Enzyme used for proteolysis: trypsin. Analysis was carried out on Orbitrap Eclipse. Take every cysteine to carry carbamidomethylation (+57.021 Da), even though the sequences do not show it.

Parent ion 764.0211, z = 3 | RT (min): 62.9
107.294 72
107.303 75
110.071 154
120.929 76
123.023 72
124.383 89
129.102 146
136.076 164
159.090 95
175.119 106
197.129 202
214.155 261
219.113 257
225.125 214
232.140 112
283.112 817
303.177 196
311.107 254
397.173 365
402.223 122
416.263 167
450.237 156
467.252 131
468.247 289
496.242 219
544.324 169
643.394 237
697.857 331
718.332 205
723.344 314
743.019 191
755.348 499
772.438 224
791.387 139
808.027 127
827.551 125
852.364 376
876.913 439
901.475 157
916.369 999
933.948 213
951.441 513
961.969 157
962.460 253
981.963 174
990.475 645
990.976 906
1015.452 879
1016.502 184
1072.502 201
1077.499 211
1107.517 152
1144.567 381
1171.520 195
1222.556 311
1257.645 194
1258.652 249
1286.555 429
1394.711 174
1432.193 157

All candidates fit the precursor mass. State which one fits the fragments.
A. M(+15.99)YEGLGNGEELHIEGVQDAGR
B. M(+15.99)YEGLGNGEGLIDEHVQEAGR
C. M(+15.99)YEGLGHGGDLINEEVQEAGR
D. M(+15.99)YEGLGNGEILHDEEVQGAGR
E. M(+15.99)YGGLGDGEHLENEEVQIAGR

Choice E, M(+15.99)YGGLGDGEHLENEEVQIAGR. Compare the matched b and y ions: 5 for A, 5 for B, 7 for C, 6 for D and 16 for E.

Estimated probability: 99%
Ions assigned:
mz,ion
110.07,imm. H
136.08,imm. Y
175.12,y1
232.14,y2
283.11,a2
303.18,y3
311.11,b2
416.26,y4
544.32,y5
643.39,y6
697.86,y12++
772.44,y7
876.91,y16++
901.48,y8
961.97,y18++
981.96,y19-NH3++
990.48,y19++
990.98,y19++ M+1
1144.57,y10
1257.65,y11
1258.65,y11 M+1
1394.71,y12